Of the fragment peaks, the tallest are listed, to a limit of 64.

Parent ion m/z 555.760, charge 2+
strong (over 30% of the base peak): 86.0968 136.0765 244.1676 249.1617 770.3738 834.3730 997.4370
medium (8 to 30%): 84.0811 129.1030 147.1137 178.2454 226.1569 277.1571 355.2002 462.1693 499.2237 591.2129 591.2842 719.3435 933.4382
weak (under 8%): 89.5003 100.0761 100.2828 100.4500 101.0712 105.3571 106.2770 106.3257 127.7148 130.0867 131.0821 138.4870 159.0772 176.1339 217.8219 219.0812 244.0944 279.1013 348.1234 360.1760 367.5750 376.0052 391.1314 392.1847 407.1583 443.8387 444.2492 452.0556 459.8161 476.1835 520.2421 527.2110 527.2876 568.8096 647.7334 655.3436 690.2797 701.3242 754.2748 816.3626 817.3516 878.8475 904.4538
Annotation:
immonium K-17: 84.08
immonium L/I: 86.10
immonium Q: 101.07
y1-18: 129.10
y1-17: 130.09
immonium Y: 136.08
y1: 147.11
int. M[Oxidation]A: 219.08
y2-18: 226.16
int. DQ: 244.09
y2: 244.17
a2: 249.16
b2: 277.16
int. YD: 279.10
int. M[Oxidation]AE: 348.12
y3-18: 355.20
y6^2: 360.18
int. DQM[Oxidation]: 391.13
b3: 392.18
int. YDQ: 407.16
y4: 444.25
int. DQM[Oxidation]A: 462.17
int. QM[Oxidation]AE: 476.18
y8^2: 499.22
b4: 520.24
y5-64: 527.29
y5: 591.28
y6-64: 655.34
y6: 719.34
y7-64: 770.37
y7-18: 816.36
y7-17: 817.35
y7: 834.37
y8-64: 933.44
y8: 997.44
ID: LYDQM[Oxidation]AEPK
Confidence: 99%
Modifications: oxidation on M5 | Formula: C48H75N11O17S | Monoisotopic mass: 1109.5063 Da | Explained intensity: 86% | Backbone bonds with an ion: 7 of 8 | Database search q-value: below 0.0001 | Precursor neutral mass: 1109.505 Da | Residues whose order the peaks leave open: A6-E7

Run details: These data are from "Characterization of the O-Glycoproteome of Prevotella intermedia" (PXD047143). Sample source (organism): Prevotella intermedia ATCC 25611 = DSM 20706. Sample conditions: strain: ATCC 25611. Protease for the digest: trypsin. The instrument used was Orbitrap Fusion Lumos.